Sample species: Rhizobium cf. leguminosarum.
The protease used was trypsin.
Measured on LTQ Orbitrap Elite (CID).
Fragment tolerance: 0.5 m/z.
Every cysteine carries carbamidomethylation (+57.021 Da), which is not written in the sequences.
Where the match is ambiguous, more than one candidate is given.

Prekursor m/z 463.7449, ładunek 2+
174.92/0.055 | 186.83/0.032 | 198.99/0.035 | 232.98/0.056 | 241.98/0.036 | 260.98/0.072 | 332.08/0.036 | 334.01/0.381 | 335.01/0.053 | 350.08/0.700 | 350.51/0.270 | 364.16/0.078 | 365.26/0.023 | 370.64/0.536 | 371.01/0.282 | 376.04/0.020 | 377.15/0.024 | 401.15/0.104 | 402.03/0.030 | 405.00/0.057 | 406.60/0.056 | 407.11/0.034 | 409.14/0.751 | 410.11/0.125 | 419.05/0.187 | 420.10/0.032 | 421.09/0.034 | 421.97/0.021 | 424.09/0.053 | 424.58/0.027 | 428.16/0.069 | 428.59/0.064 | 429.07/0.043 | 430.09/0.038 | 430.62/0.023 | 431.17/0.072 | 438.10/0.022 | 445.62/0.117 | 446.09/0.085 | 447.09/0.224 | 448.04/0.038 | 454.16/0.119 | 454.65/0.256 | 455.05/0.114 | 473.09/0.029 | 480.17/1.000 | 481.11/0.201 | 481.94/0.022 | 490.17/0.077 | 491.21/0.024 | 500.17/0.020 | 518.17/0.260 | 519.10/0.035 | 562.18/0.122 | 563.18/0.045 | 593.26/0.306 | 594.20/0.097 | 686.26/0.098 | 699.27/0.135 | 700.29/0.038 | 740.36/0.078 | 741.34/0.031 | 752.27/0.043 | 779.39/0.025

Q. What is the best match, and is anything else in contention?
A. ADFIAPHR
Estimated probability: 99%
Other possibilities: none

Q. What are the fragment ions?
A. 334.01 b3 | 370.64 y6++ | 409.14 y3 | 410.11 y3 13C | 447.09 b4 | 448.04 b4 13C | 454.65 precursor-H2O++ | 480.17 y4 | 481.11 y4 13C | 490.17 a5 | 500.17 b5-H2O | 518.17 b5 | 519.10 b5 13C | 593.26 y5 | 594.20 y5 13C | 740.36 y6 | 741.34 y6 13C | 752.27 b7

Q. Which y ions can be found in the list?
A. y3, y4, y5 and y6.

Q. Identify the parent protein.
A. Glucose-6-phosphate isomerase (pgi, B5ZNS9, Rhizobium leguminosarum), residues 446 to 453; the same sequence is also encoded elsewhere (other genes: 1).

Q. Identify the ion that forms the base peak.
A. Ion y4 is the peak at m/z 480.17: the last 4 residues (APHR), charge 1+.

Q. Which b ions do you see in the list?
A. b3, b4, b5 and b7.